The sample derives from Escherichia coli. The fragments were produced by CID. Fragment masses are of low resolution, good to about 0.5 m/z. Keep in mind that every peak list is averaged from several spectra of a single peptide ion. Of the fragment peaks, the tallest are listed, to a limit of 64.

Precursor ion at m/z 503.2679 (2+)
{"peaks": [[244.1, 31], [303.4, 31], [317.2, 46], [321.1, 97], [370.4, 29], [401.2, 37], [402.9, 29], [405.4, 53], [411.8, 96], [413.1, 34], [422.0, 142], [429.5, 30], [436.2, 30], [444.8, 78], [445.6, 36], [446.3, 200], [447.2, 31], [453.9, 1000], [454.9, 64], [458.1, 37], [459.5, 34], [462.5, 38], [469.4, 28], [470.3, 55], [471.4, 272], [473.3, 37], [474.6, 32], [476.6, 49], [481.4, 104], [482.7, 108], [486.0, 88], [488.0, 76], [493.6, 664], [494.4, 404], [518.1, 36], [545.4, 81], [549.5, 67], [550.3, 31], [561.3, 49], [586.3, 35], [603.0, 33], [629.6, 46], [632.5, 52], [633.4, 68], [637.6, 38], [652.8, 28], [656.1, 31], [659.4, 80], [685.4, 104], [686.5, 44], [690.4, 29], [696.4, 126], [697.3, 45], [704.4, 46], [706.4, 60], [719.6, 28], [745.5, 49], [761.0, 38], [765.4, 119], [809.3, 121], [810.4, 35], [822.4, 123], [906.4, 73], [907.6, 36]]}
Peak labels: y8++ 453.9, y6 696.4, y7 809.3, b6 685.4, y3 321.1, y8 906.4, y6 iso1 697.3, b6 iso1 686.5, y8 iso1 907.6, y7 iso1 810.4, y4 436.2
Candidate: VPIM(ox)IDSSK (0.99)
PTMs: oxidation on M4 | Share of listed intensity explained: 29% | Backbone bonds with an ion: 5 of 8